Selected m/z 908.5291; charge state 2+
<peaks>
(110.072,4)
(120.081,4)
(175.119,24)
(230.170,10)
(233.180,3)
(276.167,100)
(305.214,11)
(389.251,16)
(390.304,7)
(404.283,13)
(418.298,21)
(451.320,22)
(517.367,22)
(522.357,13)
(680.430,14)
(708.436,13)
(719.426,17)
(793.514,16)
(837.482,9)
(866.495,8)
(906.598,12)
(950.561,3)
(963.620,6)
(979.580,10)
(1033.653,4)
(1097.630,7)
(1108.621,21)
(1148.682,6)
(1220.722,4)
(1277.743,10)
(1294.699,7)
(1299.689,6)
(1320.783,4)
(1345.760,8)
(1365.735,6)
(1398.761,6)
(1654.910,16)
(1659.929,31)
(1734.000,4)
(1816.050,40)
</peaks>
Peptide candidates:
1. (tmtpro)-LVSDFLEWAK(tmtpro) (99%)
Formula: C74[13C]14H136N14[15N]4O22 | Calculated mass: 1815.0428 Da | Mass error: +0.5 ppm | Explained intensity: 45% | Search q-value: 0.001 | From protein: Serine/threonine-protein kinase MRCK beta (CDC42BPB, A0A9F3QT59) | Protein positions: 52-61 | Taxon: Python bivittatus | Measured neutral mass: 1815.044 Da | Order not fixed by the main ion series: S3-D4
Assigned peaks: 451.320 (y1); 522.357 (y2); 708.436 (y3); 837.482 (y4); 950.561 (y5); 1097.630 (y6); 1299.689 (y8); 1398.761 (y9); 418.298 (b1); 517.367 (b2); 719.426 (b4); 866.495 (b5); 979.580 (b6); 1108.621 (b7); 1294.699 (b8); 1365.735 (b9); 390.304 (a1); 1816.050 (precursor); 120.081 (F immonium); 305.214 (tag ion)

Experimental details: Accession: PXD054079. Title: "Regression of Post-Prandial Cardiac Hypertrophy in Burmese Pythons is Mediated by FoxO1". The sample is from Python bivittatus. Conditions of this sample: material: heart ventricle tissue; mixed: pooled feeding timepoints (TMT multiplex). Proteins were proteolysed with trypsin. Acquired on Q Exactive HF-X. Where isotope peaks gave a fragment's charge, it was converted to its singly charged m/z.